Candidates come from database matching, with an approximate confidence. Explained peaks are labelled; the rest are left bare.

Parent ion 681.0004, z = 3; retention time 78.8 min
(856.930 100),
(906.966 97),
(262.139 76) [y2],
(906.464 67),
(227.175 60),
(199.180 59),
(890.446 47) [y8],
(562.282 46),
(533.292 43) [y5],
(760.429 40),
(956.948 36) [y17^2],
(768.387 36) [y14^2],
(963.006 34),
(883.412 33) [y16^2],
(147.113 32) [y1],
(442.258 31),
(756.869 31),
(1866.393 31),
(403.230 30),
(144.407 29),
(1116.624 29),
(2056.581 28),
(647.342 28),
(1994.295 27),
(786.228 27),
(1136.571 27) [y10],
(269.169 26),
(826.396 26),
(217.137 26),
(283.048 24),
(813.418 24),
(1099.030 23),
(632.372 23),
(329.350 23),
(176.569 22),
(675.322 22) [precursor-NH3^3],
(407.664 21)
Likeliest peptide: KFDDGRADFVLEDGTLDK
Estimated confidence: high
Calculated mass: 2039.9800 Da
Error: -0.3 ppm
Backbone bonds with an ion: 8 of 17
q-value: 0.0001
Protein's organism: Sparus aurata
Stretches of unproven order: G5-D8, F9-V10, L11-D13, G14-L16

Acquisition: Organism: Sparus aurata. Sample conditions: material: liver; trial: overcrowding; time: 54 days. The proteins were cleaved with trypsin. Which instrument? Q Exactive.